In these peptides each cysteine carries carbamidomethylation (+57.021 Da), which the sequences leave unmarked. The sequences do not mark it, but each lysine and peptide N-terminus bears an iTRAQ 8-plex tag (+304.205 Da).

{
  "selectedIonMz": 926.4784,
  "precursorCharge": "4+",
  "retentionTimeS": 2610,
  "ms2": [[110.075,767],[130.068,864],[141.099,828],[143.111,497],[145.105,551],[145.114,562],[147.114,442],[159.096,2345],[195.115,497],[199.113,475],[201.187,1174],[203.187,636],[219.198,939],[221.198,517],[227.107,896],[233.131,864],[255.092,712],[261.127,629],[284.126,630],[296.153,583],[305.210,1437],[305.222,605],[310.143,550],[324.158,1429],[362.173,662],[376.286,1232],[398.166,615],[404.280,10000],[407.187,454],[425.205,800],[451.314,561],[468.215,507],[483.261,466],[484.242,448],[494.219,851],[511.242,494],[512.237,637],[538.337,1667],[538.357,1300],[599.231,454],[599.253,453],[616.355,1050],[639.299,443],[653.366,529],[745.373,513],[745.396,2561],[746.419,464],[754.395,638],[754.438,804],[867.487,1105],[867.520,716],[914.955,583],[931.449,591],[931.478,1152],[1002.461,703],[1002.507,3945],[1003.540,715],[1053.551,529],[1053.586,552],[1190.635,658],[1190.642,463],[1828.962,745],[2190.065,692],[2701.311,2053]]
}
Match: VPDEWAPPETSPYTPGENLQHWLTDSK (firm, 99%)
Mods: only the fixed ones
Theoretical neutral mass: 3701.8463 Da
Precursor mass error: +10.3 ppm
Precursor neutral mass: 3701.884 Da
Matched peaks: 305.21 intact tag, 376.29 a1, 398.17 int. PGEN, 404.28 b1, 451.31 y1, 538.36 y2, 616.36 b3, 653.37 y3, 745.40 b4, 754.44 y4, 867.52 y5, 931.48 b5, 1002.51 b6, 1053.59 y6, 1190.64 y7, 1828.96 y13, 2701.31 y21

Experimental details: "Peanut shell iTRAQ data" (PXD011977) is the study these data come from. The sample was obtained from Arachis hypogaea. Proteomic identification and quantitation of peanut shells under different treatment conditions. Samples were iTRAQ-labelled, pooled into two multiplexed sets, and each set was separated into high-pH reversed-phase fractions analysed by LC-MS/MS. Recorded for this sample: run type: fraction series; material: shell; extract: high-pH reversed-phase peptide fraction; itraq channels: mixed treatment conditions. Proteins were digested with trypsin. Instrument | TripleTOF 5600.